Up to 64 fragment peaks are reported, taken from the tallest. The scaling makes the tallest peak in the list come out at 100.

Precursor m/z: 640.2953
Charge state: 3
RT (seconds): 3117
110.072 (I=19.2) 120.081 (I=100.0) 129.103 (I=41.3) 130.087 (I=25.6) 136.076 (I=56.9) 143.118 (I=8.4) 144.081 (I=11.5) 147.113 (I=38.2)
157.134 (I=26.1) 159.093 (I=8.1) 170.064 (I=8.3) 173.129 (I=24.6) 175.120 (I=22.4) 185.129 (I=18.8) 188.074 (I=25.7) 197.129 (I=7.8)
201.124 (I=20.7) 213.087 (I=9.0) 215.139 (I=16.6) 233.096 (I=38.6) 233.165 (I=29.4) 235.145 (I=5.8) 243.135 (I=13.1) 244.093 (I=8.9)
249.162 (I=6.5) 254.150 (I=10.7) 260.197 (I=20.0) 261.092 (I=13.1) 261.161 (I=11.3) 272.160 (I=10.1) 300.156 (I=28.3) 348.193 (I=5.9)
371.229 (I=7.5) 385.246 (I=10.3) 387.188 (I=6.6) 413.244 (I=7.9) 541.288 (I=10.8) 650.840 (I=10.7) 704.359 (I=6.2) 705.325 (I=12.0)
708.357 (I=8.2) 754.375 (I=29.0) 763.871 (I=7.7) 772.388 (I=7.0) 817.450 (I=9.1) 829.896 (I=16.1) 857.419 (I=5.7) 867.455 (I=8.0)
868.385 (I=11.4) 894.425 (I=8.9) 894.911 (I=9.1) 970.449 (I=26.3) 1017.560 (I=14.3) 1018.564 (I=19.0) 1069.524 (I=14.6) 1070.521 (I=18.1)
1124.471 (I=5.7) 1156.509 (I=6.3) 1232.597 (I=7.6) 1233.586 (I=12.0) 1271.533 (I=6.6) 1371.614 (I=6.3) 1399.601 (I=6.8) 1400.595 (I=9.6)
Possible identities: {"MEDQDAFERDFFQLK": "99%"}
Mods: none
Chemical formula: C85H123N21O28S
Calculated mass: 1917.8567 Da
Precursor mass error: +3.8 ppm
Cleavages seen: 7 of 14
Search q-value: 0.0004
Order not shown by the fragments: A6-Q13
Assigned peaks: 120.081: F immonium | 129.103: y1-H2O+ | 233.096: a2+ | 147.113: y1+ | 130.087: y1-NH3+ | 260.197: y2+ | 829.896: y13++ | 261.092: b2+ | 650.840: y10++ | 894.425: y14++ | 708.357: y11++ | 763.871: y12-NH3++ | 371.229: y3-NH3+ | 772.388: y12++

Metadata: For digestion, trypsin was used. For these spectra the fragmentation method was HCD.